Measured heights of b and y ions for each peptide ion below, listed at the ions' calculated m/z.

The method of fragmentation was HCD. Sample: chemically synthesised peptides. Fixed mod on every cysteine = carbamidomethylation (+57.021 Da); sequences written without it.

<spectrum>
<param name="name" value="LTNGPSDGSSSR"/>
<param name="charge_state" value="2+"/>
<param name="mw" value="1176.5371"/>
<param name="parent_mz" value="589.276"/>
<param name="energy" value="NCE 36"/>
<peak_mz>175.119 215.139 262.151 349.183 396.678 425.188 436.215 493.237 608.263 695.295 792.348 849.370 963.413 1064.460</peak_mz>
<int>70 180 70 70 420 50 50 999 270 450 639 769 629 120</int>
<assignment>"y1+" "b2+" "y2+" "y3+" "y8++" "y9++" "y4+" "y5+" "y6+" "y7+" "y8+" "y9+" "y10+" "y11+"</assignment>
</spectrum>

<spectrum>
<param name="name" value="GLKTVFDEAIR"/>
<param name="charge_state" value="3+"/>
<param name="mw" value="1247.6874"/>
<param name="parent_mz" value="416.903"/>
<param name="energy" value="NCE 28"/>
<peak_mz>171.113 175.119 180.124 288.203 299.208 302.158 359.240 375.693 381.213 400.255 488.283 499.324 539.798 603.310 646.392 750.378 761.419 849.446 890.462 950.494</peak_mz>
<int>120 400 20 430 80 30 989 50 20 140 819 529 210 999 80 130 110 40 20 50</int>
<assignment>"b2+" "y1+" "y3++" "y2+" "b3+" "y5++" "y3+" "y6++" "b7++" "b4+" "y4+" "b5+" "y9++" "y5+" "b6+" "y6+" "b7+" "y7+" "b8+" "y8+"</assignment>
</spectrum>

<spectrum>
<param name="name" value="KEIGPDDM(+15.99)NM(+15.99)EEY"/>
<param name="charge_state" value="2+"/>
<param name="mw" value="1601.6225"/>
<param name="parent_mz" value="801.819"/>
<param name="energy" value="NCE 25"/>
<peak_mz>182.081 258.145 311.124 371.229 428.250 440.166 508.721 582.239 587.202 640.330 646.760 711.282 755.357 848.280 902.392 1016.435 1163.471 1175.387 1232.408 1292.513 1345.492 1421.556</peak_mz>
<int>240 110 130 699 240 60 70 380 70 150 569 999 140 50 140 180 150 90 180 190 50 40</int>
<assignment>"y1+" "b2+" "y2+" "b3+" "b4+" "y3+" "b9++" "b10++" "y4+" "b6+" "b11++" "b12++" "b7+" "y6+" "b8+" "b9+" "b10+" "y9+" "y10+" "b11+" "y11+" "b12+"</assignment>
</spectrum>

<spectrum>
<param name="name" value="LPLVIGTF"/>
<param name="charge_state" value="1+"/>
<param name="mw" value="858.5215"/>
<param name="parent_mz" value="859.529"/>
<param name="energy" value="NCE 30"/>
<peak_mz>166.086 211.144 267.134 324.228 423.297 536.381 593.402 694.450</peak_mz>
<int>50 470 30 619 999 180 60 50</int>
<assignment>"y1+" "b2+" "y2+" "b3+" "b4+" "b5+" "b6+" "b7+"</assignment>
</spectrum>

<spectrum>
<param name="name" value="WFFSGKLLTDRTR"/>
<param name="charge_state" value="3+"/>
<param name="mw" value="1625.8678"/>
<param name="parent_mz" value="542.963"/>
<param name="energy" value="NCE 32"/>
<peak_mz>175.119 216.638 276.167 334.155 432.268 437.759 501.806 530.317 573.833 647.367 720.902 874.510</peak_mz>
<int>60 30 20 70 70 30 20 90 290 999 460 10</int>
<assignment>"y1+" "y3++" "y2+" "b2+" "y3+" "y7++" "y8++" "y9++" "y10++" "y11++" "y12++" "y7+"</assignment>
</spectrum>

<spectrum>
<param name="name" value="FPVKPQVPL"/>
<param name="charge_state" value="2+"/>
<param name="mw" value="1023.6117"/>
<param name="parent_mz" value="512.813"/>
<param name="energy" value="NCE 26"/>
<peak_mz>132.102 229.155 245.128 328.223 344.197 398.739 439.279 447.266 472.292 553.334 681.429 697.403 780.498 796.472 877.551</peak_mz>
<int>10 999 50 30 20 60 330 60 30 20 50 50 100 739 30</int>
<assignment>"y1+" "y2+" "b2+" "y3+" "b3+" "b7++" "y8++" "b8++" "b4+" "y5+" "y6+" "b6+" "y7+" "b7+" "y8+"</assignment>
</spectrum>

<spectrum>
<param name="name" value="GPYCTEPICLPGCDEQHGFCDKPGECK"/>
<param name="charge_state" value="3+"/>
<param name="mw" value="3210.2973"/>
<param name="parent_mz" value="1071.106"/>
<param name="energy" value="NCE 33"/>
<peak_mz>147.113 155.081 307.143 318.145 436.186 478.175 493.208 579.223 590.260 599.255 667.784 708.266 718.355 833.382 918.403 933.864 962.375 993.413 1010.901 1067.443 1078.433 1140.481 1147.458 1191.517 1197.503 1252.527 1334.562 1367.572 1462.620 1591.663 1923.742</peak_mz>
<int>20 430 250 300 30 100 110 30 999 120 40 60 340 50 40 20 40 110 350 60 20 60 50 10 200 100 130 10 20 40 20</int>
<assignment>"y1+" "b2+" "y2+" "b3+" "y3+" "b4+" "y4+" "b5+" "y5+" "y10++" "y11++" "b6+" "y6+" "y7+" "b8+" "y15++" "y16++" "y8+" "y17++" "y18++" "b9+" "y9+" "y19++" "b10+" "y10+" "y21++" "y11+" "y23++" "y12+" "y13+" "y16+"</assignment>
</spectrum>

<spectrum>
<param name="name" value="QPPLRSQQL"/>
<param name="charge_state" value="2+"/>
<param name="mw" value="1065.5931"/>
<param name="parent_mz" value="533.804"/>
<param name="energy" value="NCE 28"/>
<peak_mz>132.102 226.119 260.160 340.198 404.227 421.248 468.257 469.775 631.352 679.389 744.436 807.447 841.489</peak_mz>
<int>110 20 90 30 120 170 90 110 110 30 40 60 999</int>
<assignment>"y1+" "b2+" "y2+" "b6++" "b7++" "y7++" "b8++" "y8++" "y5+" "b6+" "y6+" "b7+" "y7+"</assignment>
</spectrum>

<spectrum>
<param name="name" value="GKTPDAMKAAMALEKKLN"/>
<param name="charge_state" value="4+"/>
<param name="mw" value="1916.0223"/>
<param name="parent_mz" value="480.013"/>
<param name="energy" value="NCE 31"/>
<peak_mz>133.061 168.116 186.124 246.145 251.671 287.171 316.192 372.734 374.240 406.241 408.253 415.215 449.921 450.734 473.600 473.773 486.253 499.251 502.335 509.292 511.942 544.293 544.810 551.773 557.969 570.288 577.976 587.291 595.664 608.858 631.377 674.378 709.897 744.461 767.410 815.499 815.936 946.539 1017.576 1088.613</peak_mz>
<int>250 30 649 60 20 210 40 110 130 60 80 10 50 30 240 100 110 80 220 80 80 999 310 70 30 40 829 130 30 230 300 80 100 130 160 90 50 20 20 10</int>
<assignment>"y1+" "y4+++" "b2+" "y2+" "y4++" "b3+" "y5++" "y6++" "y3+" "y11+++" "y7++" "b8++" "y12+++" "b9++" "y13+++" "y8++" "b10++" "b5+" "y4+" "y9++" "y14+++" "y15+++" "y10++" "b11++" "b16+++" "b6+" "y16+++" "b12++" "b17+++" "y11++" "y5+" "y12++" "y13++" "y6+" "y14++" "y7+" "y15++" "y8+" "y9+" "y10+"</assignment>
</spectrum>

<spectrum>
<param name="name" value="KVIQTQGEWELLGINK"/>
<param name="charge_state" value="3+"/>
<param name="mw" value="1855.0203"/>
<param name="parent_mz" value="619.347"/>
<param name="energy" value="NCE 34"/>
<peak_mz>147.113 216.134 228.171 261.156 272.676 285.684 329.218 341.255 374.240 378.224 431.261 469.313 486.779 535.785 544.345 570.361 600.306 657.429 698.420 755.441 786.472 884.484 972.551 1070.563 1158.615 1199.605 1312.690</peak_mz>
<int>130 10 70 779 20 20 20 160 140 40 999 90 10 60 689 60 70 589 80 100 350 450 200 140 70 170 40</int>
<assignment>"y1+" "y4++" "b2+" "y2+" "y5++" "b5++" "y6++" "b3+" "y3+" "b7++" "y4+" "b4+" "y8++" "b9++" "y5+" "b5+" "b10++" "y6+" "b6+" "b7+" "y7+" "b8+" "y8+" "b9+" "y10+" "b10+" "b11+"</assignment>
</spectrum>

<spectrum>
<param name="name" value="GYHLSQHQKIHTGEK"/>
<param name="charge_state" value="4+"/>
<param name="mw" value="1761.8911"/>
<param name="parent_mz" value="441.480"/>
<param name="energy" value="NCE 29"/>
<peak_mz>147.113 217.616 221.092 286.145 333.177 358.151 359.865 406.735 412.196 431.562 434.225 443.899 469.256 470.764 471.235 476.225 477.581 514.943 539.294 539.602 540.273 558.267 571.283 646.839 665.344 684.367 686.326 703.381 812.462</peak_mz>
<int>458 47 59 47 188 353 141 94 71 129 435 94 388 94 82 118 165 999 270 235 188 71 188 247 59 94 82 94 82</int>
<assignment>"y1+" "y4++" "b2+" "y5++" "y3+" "b3+" "y9+++" "y7++" "b7++" "y11+++" "y4+" "b11+++" "y12+++" "y8++" "b4+" "b8++" "b12+++" "y13+++" "y9++" "b14+++" "b9++" "b5+" "y5+" "y11++" "b11++" "y6+" "b6+" "y12++" "y7+"</assignment>
</spectrum>

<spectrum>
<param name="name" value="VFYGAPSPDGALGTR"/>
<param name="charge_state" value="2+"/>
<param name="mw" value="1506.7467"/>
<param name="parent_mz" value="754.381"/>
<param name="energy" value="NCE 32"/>
<peak_mz>175.119 247.144 333.188 393.709 410.207 437.225 446.272 467.229 485.751 521.270 538.266 574.331 689.358 786.410 873.442 970.495 1041.532 1098.554 1261.617</peak_mz>
<int>20 190 30 110 20 30 20 40 140 30 20 250 20 180 70 999 60 190 100</int>
<assignment>"y1+" "b2+" "y3+" "y8++" "b3+" "y9++" "y4+" "b4+" "y10++" "y11++" "b5+" "y6+" "y7+" "y8+" "y9+" "y10+" "y11+" "y12+" "y13+"</assignment>
</spectrum>

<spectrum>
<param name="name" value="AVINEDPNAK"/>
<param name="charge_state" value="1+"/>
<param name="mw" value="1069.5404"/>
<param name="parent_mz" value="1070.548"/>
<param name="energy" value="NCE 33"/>
<peak_mz>171.113 218.150 284.197 332.193 429.246 527.282 544.273 642.309 673.315 787.358 900.442 924.442</peak_mz>
<int>30 50 40 50 999 50 90 40 60 90 80 40</int>
<assignment>"b2+" "y2+" "b3+" "y3+" "y4+" "b5+" "y5+" "b6+" "y6+" "y7+" "y8+" "b9+"</assignment>
</spectrum>